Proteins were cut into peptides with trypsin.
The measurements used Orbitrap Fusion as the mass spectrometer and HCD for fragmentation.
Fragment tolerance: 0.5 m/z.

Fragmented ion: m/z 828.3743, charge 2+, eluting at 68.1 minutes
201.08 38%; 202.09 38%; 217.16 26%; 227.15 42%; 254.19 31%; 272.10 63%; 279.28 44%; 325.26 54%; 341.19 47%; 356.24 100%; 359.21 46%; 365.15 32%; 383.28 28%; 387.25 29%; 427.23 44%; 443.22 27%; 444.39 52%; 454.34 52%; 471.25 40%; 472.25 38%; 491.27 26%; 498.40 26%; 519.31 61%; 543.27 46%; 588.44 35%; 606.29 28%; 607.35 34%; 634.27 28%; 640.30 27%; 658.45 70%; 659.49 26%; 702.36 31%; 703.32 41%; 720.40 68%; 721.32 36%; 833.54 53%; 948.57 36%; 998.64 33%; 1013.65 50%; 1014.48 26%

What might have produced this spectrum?
AAESLADPEEYSNLF
Reliability: 99%

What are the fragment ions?
254.19 is b3-H2O; 272.10 is b3; 279.28 is y2; 341.19 is b4-H2O; 359.21 is b4; 454.34 is b5-H2O; 543.27 is b6; 640.30 is b7-H2O; 658.45 is b7; 659.49 is b7 isotope; 998.64 is y8; 1013.65 is b10; 1014.48 is b10 isotope

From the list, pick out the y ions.
y2 and y8.

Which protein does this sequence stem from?
Coatomer subunit beta'-2 (At1g52360, Q9C827), residues 785 to 799; the same sequence is also encoded elsewhere (other genes: 6).